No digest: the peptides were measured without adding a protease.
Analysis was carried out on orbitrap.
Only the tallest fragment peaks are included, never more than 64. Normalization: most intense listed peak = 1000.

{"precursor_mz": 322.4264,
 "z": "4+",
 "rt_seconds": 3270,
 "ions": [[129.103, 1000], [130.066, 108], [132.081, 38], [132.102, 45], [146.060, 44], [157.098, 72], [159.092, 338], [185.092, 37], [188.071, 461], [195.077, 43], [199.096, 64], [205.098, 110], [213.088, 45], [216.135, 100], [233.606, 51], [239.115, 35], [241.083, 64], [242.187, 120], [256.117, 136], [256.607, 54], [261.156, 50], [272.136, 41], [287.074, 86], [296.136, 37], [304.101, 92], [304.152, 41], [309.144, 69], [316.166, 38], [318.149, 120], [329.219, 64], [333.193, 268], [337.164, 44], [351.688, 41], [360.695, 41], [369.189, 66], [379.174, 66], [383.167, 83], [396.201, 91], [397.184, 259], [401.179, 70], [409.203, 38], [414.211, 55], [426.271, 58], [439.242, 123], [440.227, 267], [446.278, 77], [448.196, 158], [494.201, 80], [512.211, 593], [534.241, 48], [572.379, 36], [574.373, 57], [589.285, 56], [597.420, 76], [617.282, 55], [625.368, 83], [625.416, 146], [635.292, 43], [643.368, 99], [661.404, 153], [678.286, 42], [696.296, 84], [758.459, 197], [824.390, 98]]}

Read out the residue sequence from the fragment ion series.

The neutral mass calculated from the precursor m/z 322.4264 and charge 4+ is 1285.676 Da.

Take water plus a proton (19.018) as the start and read the y series from the C-terminus:
y1 205.098: +186.080 = W
y2 333.193: +128.095 = K
y3 446.278: +113.085 = L/I
y4 574.373: +128.095 = K
y5 661.404: +87.031 = S
y6 758.459: +97.055 = P
From the final y ion to the full peptide (MH+): 528.22 = an unassigned stretch

From these steps alone: [528.22]PSKLKW. Read L as L or I.

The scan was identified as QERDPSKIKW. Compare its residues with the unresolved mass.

528.22: QERD, 528.229 by calculation
Peptide mass: 1285.678 Da (calculated).

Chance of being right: 99%
Assigned peaks:
* 159.09 = immonium W
* 199.10 = b3-NH3^2+
* 205.10 = y1
* 241.08 = b2-NH3
* 256.12 = b4-H2O^2+
* 256.61 = b4-NH3^2+
* 316.17 = y2-NH3
* 329.22 = internal-SKI
* 333.19 = y2
* 369.19 = internal-RDP
* 383.17 = internal-ERD-H2O
* 396.20 = b3-H2O
* 397.18 = b3-NH3
* 401.18 = internal-ERD
* 414.21 = b3
* 426.27 = internal-PSKI
* 446.28 = y3
* 512.21 = b4-NH3
* 574.37 = y4
* 661.40 = y5
* 696.30 = b6-NH3
* 758.46 = y6
* 824.39 = b7-NH3